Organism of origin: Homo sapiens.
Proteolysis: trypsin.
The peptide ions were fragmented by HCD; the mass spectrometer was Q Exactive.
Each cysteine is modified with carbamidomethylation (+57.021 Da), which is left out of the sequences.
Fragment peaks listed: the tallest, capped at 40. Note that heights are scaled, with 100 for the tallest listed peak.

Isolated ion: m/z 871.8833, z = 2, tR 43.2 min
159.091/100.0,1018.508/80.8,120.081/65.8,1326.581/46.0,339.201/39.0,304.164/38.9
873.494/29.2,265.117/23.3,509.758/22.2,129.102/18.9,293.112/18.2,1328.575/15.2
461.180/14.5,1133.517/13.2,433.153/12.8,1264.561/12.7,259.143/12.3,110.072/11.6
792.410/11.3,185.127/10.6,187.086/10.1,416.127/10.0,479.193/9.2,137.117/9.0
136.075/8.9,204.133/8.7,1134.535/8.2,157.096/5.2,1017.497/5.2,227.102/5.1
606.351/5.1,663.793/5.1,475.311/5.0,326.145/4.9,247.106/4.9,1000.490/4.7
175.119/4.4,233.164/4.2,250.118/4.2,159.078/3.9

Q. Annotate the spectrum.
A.
mz,ion
185.127,y1 +R[Label:13C(6)15N(4)]
339.201,y3 +PG
475.311,y4 +K[Label:13C(6)15N(2)]
606.351,y5 +M
792.410,y7 +GE
1018.508,y9 +PE
509.758,y9^2
1264.561,y11 +MD
293.112,b2 +EY
479.193,b3 +W
1000.490,y9-18
461.180,b3-18
265.117,a2
227.102,int PE
433.153,int WMD
136.075,Y immonium
159.091,W immonium

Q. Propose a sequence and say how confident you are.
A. EYWMDPEGEMK[Label:13C(6)15N(2)]PGR[Label:13C(6)15N(4)] (0.99)

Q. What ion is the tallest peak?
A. m/z 159.091 is due to W immonium, that is, the immonium ion of tryptophan.